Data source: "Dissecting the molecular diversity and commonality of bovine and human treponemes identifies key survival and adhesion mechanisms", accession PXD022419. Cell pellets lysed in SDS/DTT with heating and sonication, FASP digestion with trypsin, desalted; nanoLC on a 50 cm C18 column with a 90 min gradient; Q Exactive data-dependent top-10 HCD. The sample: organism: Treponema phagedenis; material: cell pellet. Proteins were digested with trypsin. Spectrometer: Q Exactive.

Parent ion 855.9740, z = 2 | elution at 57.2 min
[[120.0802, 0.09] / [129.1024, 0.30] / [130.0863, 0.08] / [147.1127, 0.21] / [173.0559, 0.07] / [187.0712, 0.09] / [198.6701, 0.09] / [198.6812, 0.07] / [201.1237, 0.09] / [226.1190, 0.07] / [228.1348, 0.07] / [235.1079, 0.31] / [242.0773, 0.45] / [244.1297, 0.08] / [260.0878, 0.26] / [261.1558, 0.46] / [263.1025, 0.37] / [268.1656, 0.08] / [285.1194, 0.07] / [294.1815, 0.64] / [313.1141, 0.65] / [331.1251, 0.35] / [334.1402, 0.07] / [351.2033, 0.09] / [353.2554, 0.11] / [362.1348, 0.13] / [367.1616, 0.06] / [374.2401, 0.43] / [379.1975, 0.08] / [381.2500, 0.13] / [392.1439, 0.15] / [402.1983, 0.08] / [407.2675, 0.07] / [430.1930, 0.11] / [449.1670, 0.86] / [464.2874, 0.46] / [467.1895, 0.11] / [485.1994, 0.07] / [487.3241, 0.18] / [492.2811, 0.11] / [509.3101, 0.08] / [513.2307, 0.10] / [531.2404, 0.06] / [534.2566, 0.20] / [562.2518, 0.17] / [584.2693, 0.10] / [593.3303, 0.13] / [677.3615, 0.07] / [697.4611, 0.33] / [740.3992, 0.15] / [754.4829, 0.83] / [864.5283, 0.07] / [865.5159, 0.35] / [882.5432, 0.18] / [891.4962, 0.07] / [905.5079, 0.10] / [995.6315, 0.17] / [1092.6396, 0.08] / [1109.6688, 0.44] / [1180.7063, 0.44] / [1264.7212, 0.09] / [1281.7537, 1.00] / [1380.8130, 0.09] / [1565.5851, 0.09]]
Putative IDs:
  DGSAVTANLQGPLIINK [99%]
Modifications: none
Calculated mass: 1709.9312 Da
Explained intensity: 61%
Backbone bonds with an ion: 14 of 16
Protein: Flagellar assembly factor FliW (fliW, A0A0B7GXC3)
Order not shown by the fragments: D1-G2, P12-L13
Assignments:
mz,ion
1281.7537,y12
754.4829,y7
313.1141,b4-H2O
261.1558,y2
242.0773,b3-H2O
1180.7063,y11
1109.6688,y10
374.2401,y3
865.5159,y8-NH3
331.1251,b4
697.4611,y6
129.1024,y1-H2O
260.0878,b3
147.1127,y1
882.5432,y8
487.3241,y4
995.6315,y9
381.2500,GPLI internal
430.1930,b5
513.2307,b6-H2O
584.2693,b7-H2O
1380.8130,y13
1264.7212,y12-NH3
201.1237,VT internal
130.0863,y1-NH3
244.1297,y2-NH3
402.1983,a5
1092.6396,y10-NH3
268.1656,GPL internal
228.1348,NL internal
173.0559,b2
531.2404,b6